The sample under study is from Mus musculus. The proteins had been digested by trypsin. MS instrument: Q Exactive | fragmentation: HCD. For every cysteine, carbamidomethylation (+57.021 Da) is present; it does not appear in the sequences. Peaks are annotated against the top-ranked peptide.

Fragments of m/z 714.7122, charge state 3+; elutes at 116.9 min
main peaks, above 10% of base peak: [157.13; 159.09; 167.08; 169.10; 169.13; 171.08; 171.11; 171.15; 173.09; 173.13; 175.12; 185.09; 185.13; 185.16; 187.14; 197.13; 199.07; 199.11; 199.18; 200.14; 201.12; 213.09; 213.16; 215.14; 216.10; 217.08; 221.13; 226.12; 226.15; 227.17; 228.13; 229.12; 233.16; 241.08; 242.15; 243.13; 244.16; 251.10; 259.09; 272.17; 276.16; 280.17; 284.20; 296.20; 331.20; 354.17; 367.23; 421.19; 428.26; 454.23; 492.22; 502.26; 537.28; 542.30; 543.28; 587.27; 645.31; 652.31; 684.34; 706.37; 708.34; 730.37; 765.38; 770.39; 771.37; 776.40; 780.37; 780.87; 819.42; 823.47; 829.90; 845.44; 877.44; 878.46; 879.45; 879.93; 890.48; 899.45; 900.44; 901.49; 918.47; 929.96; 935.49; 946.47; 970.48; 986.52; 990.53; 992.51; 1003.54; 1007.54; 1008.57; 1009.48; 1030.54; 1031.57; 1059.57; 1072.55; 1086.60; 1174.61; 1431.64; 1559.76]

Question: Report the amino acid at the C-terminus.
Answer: Arginine, symbol R.

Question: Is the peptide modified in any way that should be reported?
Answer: No, there is none to report.

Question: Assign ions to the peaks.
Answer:
* 175.12 = y_1+
* 537.28 = y_4+
* 652.31 = y_5+
* 765.38 = y_6+
* 878.46 = y_7+
* 935.49 = y_8+
* 1072.55 = y_9+
* 1431.64 = y_12+
* 1559.76 = y_13+
* 780.37 = y_13++
* 829.90 = y_14++
* 879.45 = y_15++
* 929.96 = y_16++
* 986.52 = y_17++
* 171.11 = b_2+
* 284.20 = b_3+
* 918.47 = y_8-NH3+
* 771.37 = y_13-H2O++
* 367.23 = b_4-H2O+
* 780.87 = y_13++ isotope

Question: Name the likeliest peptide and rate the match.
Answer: AVLTVVKDEDHGILDQFSR (very high, 99%)

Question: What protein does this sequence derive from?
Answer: PALM2-AKAP2 fusion protein (Pakap, O54931), residues 659 to 677.

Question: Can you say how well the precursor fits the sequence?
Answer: By calculation the m/z is 714.7112, which means an error of +1.4 ppm.

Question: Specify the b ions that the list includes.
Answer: b2 and b3.